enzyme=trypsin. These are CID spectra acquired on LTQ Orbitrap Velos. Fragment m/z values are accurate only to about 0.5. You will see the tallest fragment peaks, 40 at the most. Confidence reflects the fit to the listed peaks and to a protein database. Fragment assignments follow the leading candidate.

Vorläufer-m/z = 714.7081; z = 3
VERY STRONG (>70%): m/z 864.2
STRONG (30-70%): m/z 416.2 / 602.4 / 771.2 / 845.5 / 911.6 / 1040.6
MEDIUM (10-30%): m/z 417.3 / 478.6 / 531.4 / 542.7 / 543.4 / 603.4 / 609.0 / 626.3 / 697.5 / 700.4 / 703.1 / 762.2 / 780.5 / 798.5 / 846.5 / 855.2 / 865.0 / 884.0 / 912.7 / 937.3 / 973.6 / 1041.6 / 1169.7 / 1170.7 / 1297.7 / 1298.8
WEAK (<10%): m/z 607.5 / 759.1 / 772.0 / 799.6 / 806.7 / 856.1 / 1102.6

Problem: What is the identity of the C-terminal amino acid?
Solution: Residue: arginine (R).

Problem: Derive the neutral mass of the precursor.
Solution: The value is 2141.102 Da, the product of (m/z − 1.00728) and 3.

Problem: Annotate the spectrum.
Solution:
416.2 y3+
531.4 y4+
602.4 y5+
845.5 y7+
973.6 y8+
1102.6 y9+
759.1 y13++
937.3 y16++
626.3 b5+
697.5 b6+
798.5 b7+
911.6 b8+
1040.6 b9+
1169.7 b10+
1297.7 b11+
771.2 b13++
806.7 b14++
864.2 b15++
700.4 y6-NH3+
607.5 y10-H2O++
780.5 b7-H2O+
762.2 b13-H2O++
855.2 b15-H2O++
417.3 y3+ isotope
603.4 y5+ isotope
799.6 b7+ isotope
846.5 y7+ isotope
912.7 b8+ isotope
1041.6 b9+ isotope
1170.7 b10+ isotope
1298.8 b11+ isotope

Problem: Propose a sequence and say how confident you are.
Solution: LREQVATLEEQKDADLQR (0.99)

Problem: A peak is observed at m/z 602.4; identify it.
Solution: It is y5+ at m/z 602.4: the last 5 residues (ADLQR), charge 1+.

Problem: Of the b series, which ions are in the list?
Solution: b5, b6, b7, b8, b9, b10, b11, b13, b14 and b15.